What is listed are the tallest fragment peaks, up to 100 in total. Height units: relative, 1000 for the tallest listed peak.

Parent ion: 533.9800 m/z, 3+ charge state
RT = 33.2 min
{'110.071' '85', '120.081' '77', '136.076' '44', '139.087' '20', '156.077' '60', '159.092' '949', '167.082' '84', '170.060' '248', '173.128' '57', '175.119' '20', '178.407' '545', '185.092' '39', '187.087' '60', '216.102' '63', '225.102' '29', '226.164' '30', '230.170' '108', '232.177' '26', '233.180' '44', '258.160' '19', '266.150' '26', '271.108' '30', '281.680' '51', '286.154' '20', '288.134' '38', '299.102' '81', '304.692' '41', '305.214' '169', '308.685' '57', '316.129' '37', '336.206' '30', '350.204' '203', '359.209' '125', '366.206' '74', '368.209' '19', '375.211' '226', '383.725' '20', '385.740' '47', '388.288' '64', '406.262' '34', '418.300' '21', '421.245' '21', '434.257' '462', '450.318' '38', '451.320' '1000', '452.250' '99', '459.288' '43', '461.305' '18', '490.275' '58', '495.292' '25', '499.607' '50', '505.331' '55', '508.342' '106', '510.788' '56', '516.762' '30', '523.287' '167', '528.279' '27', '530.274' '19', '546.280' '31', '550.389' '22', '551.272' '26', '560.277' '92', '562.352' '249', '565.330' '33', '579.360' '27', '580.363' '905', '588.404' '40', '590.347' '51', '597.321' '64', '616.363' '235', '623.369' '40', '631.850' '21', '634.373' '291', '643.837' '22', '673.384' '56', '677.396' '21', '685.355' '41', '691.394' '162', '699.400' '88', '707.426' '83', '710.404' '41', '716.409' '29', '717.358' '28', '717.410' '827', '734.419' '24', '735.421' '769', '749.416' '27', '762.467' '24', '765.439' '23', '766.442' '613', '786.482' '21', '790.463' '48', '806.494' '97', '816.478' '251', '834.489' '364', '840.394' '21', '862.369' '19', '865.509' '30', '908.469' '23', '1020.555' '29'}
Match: (tmtpro)-EVTTVWEK(tmtpro)
Conf.: 99%
Other possibilities: none
Mods: a TMTpro tag on the N-terminus and a TMTpro tag on K8; Molecular formula: C61[13C]14H120N12[15N]4O21; Theoretical neutral mass: 1598.9165 Da; Error: +1.0 ppm; Protein match: TBC1 domain family member 1 (TBC1D1, Q86TI0); Organism: Homo sapiens
Matched peaks:
159.092,imm. W
226.164,y_1++
258.160,VW-CO internal
281.680,y_2-H2O++
286.154,VW internal
288.134,WE-CO internal
305.214,cleaved tag
316.129,WE internal
375.211,y_3-NH3++
383.725,y_3++
406.262,a_1+
434.257,b_1+
451.320,y_1+
505.331,a_2+
562.352,y_2-H2O+
580.363,y_2+
616.363,b_3-H2O+
634.373,b_3+
707.426,a_4+
717.410,b_4-H2O+
735.421,b_4+
749.416,y_3-NH3+
766.442,y_3+
806.494,a_5+
816.478,b_5-H2O+
834.489,b_5+
865.509,y_4+

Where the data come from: Sample species: Homo sapiens. Proteins were cut into peptides with trypsin. Data were collected with HCD fragmentation on Orbitrap Fusion Lumos.